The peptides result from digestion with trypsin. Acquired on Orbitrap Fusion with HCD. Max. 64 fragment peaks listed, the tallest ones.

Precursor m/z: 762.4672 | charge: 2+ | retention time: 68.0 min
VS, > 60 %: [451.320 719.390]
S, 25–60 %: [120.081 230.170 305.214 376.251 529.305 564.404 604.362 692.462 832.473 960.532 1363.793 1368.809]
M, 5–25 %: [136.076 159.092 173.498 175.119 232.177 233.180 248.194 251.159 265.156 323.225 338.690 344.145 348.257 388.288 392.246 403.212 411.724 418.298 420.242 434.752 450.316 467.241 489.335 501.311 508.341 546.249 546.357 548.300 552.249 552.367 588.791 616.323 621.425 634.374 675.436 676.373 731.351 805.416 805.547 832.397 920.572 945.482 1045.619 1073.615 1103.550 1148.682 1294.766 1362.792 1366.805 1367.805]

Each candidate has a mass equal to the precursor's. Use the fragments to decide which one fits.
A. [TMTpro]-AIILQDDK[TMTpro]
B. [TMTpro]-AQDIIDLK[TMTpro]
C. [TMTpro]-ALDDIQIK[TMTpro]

Select C ([TMTpro]-ALDDIQIK[TMTpro]).

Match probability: 99%
Identified fragments: {"y(1)": 451.320, "b(4)": 719.390, "b(6)": 960.532, "cleaved tag": 305.214, "b(1)": 376.251, "b(3)": 604.362, "y(2)": 564.404, "b(5)": 832.473, "y(3)": 692.462, "a(1)": 348.257, "b(7)": 1073.615, "b(2)": 489.335, "y(5)": 920.572, "y(4)": 805.547, "y(3)-NH3": 675.436, "y(7)": 1148.682, "internal LDD": 344.145, "a(7)": 1045.619}